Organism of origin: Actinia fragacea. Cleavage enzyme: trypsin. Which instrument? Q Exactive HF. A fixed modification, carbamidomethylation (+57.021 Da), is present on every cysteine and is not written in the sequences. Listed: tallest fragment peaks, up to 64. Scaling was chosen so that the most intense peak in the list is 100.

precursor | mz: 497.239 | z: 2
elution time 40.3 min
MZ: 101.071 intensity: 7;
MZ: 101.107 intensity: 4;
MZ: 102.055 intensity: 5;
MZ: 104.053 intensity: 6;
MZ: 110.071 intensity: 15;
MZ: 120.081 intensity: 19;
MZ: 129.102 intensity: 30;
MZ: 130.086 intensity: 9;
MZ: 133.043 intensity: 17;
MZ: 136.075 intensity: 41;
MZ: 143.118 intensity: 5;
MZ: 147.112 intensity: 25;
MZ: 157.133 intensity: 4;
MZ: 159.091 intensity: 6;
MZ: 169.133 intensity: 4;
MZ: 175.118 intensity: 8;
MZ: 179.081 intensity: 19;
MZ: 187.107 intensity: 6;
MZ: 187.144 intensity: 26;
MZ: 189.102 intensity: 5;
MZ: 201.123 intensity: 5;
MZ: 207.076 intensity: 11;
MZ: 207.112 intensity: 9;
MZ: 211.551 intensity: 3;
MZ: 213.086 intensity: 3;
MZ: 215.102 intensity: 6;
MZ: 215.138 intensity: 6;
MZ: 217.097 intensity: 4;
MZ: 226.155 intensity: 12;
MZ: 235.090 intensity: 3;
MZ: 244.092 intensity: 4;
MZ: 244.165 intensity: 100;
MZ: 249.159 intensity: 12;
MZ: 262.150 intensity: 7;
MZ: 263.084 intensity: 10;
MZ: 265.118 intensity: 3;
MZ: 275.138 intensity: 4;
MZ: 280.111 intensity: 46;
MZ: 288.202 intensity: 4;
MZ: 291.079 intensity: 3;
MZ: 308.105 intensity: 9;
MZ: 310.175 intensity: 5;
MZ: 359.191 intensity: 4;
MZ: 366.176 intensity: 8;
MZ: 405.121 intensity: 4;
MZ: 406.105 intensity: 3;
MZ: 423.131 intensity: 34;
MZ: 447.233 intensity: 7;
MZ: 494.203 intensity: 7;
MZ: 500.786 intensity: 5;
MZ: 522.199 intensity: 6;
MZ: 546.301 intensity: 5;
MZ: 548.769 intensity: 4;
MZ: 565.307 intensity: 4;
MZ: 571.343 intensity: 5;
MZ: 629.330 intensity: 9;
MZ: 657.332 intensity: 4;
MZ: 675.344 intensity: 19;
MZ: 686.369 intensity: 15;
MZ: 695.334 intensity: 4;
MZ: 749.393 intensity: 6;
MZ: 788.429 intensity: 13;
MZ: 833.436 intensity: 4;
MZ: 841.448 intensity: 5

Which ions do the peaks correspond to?
mz,ion
147.112,y1 +K
244.165,y2 +P
359.191,y3 +D
571.343,y5 +VI
686.369,y6 +D
833.436,y7 +F
308.105,b2 +CF
423.131,b3 +D
522.199,b4 +V
129.102,y1-H2O
130.086,y1-NH3
226.155,y2-H2O
405.121,b3-H2O
133.043,a1
280.111,a2
494.203,a4
187.107,int. DV-CO
213.086,int. DP
215.102,int. DV
101.107,imm. K
120.081,imm. F

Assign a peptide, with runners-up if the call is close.
#1 CFDVIDPK [0.99]

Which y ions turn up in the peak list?
y1, y2, y3, y5, y6 and y7.

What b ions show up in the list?
b2, b3 and b4.